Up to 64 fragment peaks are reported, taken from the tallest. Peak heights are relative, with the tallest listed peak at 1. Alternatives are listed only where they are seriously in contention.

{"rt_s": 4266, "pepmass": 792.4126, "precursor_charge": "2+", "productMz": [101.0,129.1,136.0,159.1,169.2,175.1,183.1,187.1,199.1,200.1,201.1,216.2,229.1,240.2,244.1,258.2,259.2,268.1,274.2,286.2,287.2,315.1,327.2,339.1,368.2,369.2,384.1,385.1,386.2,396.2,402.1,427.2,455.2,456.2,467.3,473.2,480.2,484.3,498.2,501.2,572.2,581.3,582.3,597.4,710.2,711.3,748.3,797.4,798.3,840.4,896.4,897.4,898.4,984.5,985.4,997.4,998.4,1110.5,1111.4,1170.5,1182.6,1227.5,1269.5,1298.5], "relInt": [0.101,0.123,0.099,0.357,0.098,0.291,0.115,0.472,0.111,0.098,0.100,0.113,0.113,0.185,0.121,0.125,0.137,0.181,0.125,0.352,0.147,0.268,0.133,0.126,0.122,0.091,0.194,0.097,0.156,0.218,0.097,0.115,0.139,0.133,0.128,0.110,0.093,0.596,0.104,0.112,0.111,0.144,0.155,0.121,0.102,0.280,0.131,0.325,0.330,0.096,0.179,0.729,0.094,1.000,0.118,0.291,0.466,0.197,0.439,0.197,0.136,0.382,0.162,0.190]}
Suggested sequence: EGVAGWSGENLPLVR
Confidence in the match: 0.99
PTMs: none | Formula: C70H110N20O22 | Calculated mass: 1582.8104 Da | Explained intensity: 51% | Bond coverage: 12 of 14 | Residues whose order the peaks leave open: E1-G2, P12-L13
Fragment assignments: y1 at 175.1 | y2 at 274.2 | y4 at 484.3 | y5 at 597.4 | y6 at 711.3 | y7 at 840.4 | y8 at 897.4 | y9 at 984.5 | y10 at 1170.5 | y11 at 1227.5 | y12 at 1298.5 | b2 at 187.1 | b3 at 286.2 | y4-NH3 at 467.3 | b3-H2O at 268.1 | b4-H2O at 339.1 | b5-H2O at 396.2 | b6-H2O at 582.3 | a3 at 258.2 | a5 at 386.2 | a6 at 572.2 | imm W at 159.1 | y8 iso1 at 898.4 | y9 iso1 at 985.4

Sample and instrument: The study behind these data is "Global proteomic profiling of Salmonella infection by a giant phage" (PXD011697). Sampled organism(s): Salmonella phage SPN3US. Sample details: material: cells; medium: M9CA medium with glucose. Enzymatic digestion was performed using trypsin. MS instrument: Orbitrap Fusion Lumos. Low-resolution MS/MS; allow 0.5 m/z on fragment masses.